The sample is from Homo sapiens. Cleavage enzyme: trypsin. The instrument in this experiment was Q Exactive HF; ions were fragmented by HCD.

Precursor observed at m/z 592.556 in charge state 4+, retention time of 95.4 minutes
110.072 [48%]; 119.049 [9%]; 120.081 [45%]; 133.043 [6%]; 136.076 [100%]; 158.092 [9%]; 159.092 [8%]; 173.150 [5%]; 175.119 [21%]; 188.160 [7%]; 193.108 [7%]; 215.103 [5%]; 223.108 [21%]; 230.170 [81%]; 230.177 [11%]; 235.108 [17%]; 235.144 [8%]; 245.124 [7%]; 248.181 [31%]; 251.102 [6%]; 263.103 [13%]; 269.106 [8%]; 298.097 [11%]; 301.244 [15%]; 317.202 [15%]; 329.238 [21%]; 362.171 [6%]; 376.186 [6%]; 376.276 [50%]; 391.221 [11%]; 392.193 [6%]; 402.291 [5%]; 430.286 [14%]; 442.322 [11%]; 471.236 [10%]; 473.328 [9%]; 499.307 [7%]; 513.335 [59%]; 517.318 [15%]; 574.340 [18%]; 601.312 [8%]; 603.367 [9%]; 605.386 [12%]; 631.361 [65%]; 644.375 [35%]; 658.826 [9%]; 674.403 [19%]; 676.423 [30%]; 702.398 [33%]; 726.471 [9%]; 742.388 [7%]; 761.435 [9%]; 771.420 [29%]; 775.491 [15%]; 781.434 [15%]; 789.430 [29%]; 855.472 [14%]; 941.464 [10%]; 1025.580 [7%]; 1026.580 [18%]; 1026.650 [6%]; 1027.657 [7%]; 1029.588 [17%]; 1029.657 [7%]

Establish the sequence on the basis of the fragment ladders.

The neutral mass of the precursor (m/z 592.556, 4+) is 2366.195 Da.

y fragments, read from the C-terminus, starting with one water and one proton (19.018):
y1 376.276: +357.258 = K(+229.16)
y2 513.335: +137.059 = H
y3 644.375: +131.040 = M
y4 781.434: +137.059 = H
y5 941.464: +160.030 = C(+57.02)
Spacing between the final y ion and MH+: 1425.74 = unidentified residues

b ions, from the N-terminus, starting at a proton (1.007):
b1 317.202: +316.195 = S with the terminal +229.16
b2 430.286: +113.084 = L/I
b3 517.318: +87.032 = S
b4 574.340: +57.022 = G
b5 631.361: +57.021 = G
b6 702.398: +71.037 = A
b7 789.430: +87.032 = S

Between the cleavages of b 789.430 and y 941.464, by the precursor mass: 637.32 = unidentified residues

Result: (tmt)-SLSGGAS<637.32>C(cam)HMHK(tmt), incomplete where a mass is shown. L = Leu or Ile.

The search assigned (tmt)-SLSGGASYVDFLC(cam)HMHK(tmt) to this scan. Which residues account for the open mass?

YVDFL accounts for the 637.32 gap (calc. 637.311).
Peptide mass: 2366.192 Da (calculated).

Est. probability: 99%
Assignments: 110.07 = imm H, 120.08 = imm F, 133.04 = imm C(cam), 136.08 = imm Y, 215.10 = internal VD, 223.11 = internal SY-CO, 230.17 = cleaved tag, 235.11 = internal DF-CO, 251.10 = internal SY, 263.10 = internal DF, 269.11 = internal HM, 298.10 = internal C(cam)H, 317.20 = b_1, 362.17 = internal VDF, 376.19 = internal DFL, 376.28 = y_1, 391.22 = y_4++, 402.29 = a_2, 430.29 = b_2, 471.24 = y_5++, 499.31 = b_3-H2O, 513.34 = y_2, 517.32 = b_3, 574.34 = b_4, 601.31 = y_7++, 603.37 = a_5, 631.36 = b_5, 644.38 = y_3, 658.83 = y_8++, 674.40 = a_6, 702.40 = b_6, 761.44 = a_7, 771.42 = b_7-H2O, 781.43 = y_4, 789.43 = b_7, 941.46 = y_5